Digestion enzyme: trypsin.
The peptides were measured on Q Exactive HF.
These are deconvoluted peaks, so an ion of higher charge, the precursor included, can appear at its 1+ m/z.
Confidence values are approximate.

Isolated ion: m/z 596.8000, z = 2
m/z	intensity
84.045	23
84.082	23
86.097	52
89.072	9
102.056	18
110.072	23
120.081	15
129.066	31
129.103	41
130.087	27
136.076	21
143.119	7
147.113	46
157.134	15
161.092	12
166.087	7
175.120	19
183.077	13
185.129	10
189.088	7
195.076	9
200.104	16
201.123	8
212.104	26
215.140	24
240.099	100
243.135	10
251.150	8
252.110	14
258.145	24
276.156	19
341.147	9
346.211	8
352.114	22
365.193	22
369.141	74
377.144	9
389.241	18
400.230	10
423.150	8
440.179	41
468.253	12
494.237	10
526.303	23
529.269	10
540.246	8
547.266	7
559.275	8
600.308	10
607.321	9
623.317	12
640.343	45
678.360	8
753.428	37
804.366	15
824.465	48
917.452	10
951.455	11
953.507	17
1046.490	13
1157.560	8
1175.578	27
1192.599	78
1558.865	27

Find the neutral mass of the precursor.
Neutral mass: 1191.585 Da; formula: (m/z − 1.00728) × 2.

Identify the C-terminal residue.
Residue: lysine (K).

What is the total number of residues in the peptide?
It has 10 residues.

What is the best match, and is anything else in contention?
[Gln->pyro-Glu]-QQEALNHLEK (0.99)

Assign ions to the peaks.
84.05 -> a1, 84.08 -> imm K-17, 86.10 -> imm L/I, 102.06 -> imm E, 110.07 -> imm H, 129.10 -> y1-18, 130.09 -> y1-17, 147.11 -> y1, 157.13 -> internal AL-28, 185.13 -> internal AL, 212.10 -> a2, 215.14 -> internal LE-28, 240.10 -> b2, 243.14 -> internal LE, 251.15 -> internal HL, 252.11 -> internal NH, 258.15 -> y2-18, 276.16 -> y2, 341.15 -> a3, 352.11 -> b3-17, 365.19 -> internal LNH, 369.14 -> b3, 389.24 -> y3, 423.15 -> b4-17, 440.18 -> b4, 468.25 -> y8-18(2+), 494.24 -> internal NHLE, 526.30 -> y4, 623.32 -> y5-17, 640.34 -> y5, 753.43 -> y6, 804.37 -> b7, 824.47 -> y7, 917.45 -> b8, 953.51 -> y8, 1046.49 -> b9, 1192.60 -> prec

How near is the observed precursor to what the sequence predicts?
Error in ppm: -2.5 (calculated m/z 596.8015).